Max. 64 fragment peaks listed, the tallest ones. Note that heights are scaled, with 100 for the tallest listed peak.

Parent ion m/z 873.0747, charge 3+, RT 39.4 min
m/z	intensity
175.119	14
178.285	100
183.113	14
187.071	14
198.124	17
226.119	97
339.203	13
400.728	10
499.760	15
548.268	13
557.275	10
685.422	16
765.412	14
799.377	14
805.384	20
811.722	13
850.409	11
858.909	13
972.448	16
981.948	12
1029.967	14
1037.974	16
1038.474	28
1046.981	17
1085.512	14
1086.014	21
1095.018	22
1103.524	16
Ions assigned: 1038.474 is y17-NH3++, 1095.018 is y18-NH3++, 1046.981 is y17++, 1037.974 is y17-H2O++, 685.422 is y5, 1103.524 is y18++, 499.760 is y8-H2O++, 175.119 is y1, 187.071 is b2, 339.203 is internal PQI, 858.909 is y14++, 400.728 is y6++, 557.275 is y9-H2O++
Top candidate: GEPQINFDDIELDDTDDRRPTR (90%)
Mass error: -1.1 ppm
Backbone bonds with an ion: 7 of 21
Protein's organism: Escherichia coli
Neutral mass: 2616.202 Da
Residues the ladder does not order: G1-E2, P3-Q4, N6-D8, D9-D16, R18-T21

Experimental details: The sample derives from Escherichia coli. Conditions of this sample: run type: fraction series; strain: K12; material: affinity pull-down eluate from cell lysate; genotype: SPA-tagged nusG; treatment: anti-FLAG pull-down, bait NusG; extract: sulfo-SDA crosslinked tryptic peptides, peptide size exclusion fraction; fraction: SEC fraction 08. The protein sample was treated with trypsin for digestion. Data acquired on Orbitrap Fusion Lumos.